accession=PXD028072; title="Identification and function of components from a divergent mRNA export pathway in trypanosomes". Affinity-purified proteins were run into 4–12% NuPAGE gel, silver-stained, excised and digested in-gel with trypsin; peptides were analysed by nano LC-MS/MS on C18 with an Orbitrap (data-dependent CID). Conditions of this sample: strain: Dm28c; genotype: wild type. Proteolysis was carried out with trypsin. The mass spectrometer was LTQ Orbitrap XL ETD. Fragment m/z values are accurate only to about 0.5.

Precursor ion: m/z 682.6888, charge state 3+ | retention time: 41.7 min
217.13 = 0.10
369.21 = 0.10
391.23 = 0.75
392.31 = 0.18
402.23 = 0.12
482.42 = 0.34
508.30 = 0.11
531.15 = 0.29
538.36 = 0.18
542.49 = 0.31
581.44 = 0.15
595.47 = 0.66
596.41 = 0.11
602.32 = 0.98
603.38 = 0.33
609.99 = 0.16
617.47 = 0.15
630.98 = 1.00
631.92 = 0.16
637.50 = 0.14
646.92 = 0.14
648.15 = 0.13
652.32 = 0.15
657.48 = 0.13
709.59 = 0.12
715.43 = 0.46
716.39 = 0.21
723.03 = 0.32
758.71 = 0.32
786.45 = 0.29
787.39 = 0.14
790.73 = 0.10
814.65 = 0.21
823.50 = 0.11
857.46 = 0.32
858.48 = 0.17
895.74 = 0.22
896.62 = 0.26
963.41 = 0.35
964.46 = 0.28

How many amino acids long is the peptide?
19 amino acid residues.

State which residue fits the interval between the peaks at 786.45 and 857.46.
The two peaks differ by 71.01; this matches alanine (A), residue mass 71.04.

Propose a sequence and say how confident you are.
AALYVHHGNPEAAIAEINR
Probability: 99%

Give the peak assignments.
391.23 (a4 or b11-H2O+++), 402.23 (y3), 482.42 (b9++), 531.15 (y4 or b10++), 542.49 (y10++), 595.47 (b11++), 602.32 (y5), 603.38 (y5 iso1), 630.98 (b12++), 657.48 (b13-H2O++), 715.43 (y6), 716.39 (y6 iso1), 723.03 (b14++), 758.71 (b15++), 786.45 (y7), 787.39 (y7 iso1), 814.65 (y15++), 857.46 (y8), 858.48 (y8 iso1), 963.41 (b9)